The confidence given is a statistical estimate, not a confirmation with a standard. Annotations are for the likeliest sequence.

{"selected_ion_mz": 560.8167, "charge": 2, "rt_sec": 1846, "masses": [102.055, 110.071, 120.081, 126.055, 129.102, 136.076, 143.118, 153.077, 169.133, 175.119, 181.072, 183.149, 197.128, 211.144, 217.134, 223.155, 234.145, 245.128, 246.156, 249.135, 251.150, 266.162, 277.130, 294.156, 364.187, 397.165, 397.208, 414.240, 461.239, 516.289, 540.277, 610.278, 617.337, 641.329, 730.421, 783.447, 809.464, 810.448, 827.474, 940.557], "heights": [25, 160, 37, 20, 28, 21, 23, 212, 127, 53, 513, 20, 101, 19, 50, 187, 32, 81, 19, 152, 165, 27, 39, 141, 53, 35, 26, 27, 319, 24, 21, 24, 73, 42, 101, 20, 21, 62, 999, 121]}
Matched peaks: 175.119 [y1 +R]; 516.289 [y4 +NNI]; 617.337 [y5 +T]; 730.421 [y6 +L]; 827.474 [y7 +P]; 414.240 [y7(2+)]; 940.557 [y8 +L]; 181.072 [b1 +(+43.01)-H]; 294.156 [b2 +L]; 809.464 [y7-H2O]; 810.448 [y7-NH3]; 153.077 [a1]; 266.162 [a2]; 183.149 [internal LP-CO]; 211.144 [internal LP]; 540.277 [internal PLTNN]; 110.071 [imm H]
Candidates:
1) (+43.01)-HLPLTNNIR | confident
Modified residues: carbamylation on the N-terminus
Calculated monoisotopic mass: 1119.6149 Da
Precursor mass error: +3.5 ppm
Backbone bonds with an ion: 6 of 8
Order not fixed by the main ion series: N6-I8

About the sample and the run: The biological material was derived from Homo sapiens. Sample details: clinical group: histologically normal; time: adult; material: heart; extract: basic reversed-phase peptide fractionation; method: basic reversed-phase fractionation, LTQ Orbitrap Velos; fraction: 11. Digestion of the proteins employed trypsin. Fragmentation used: HCD.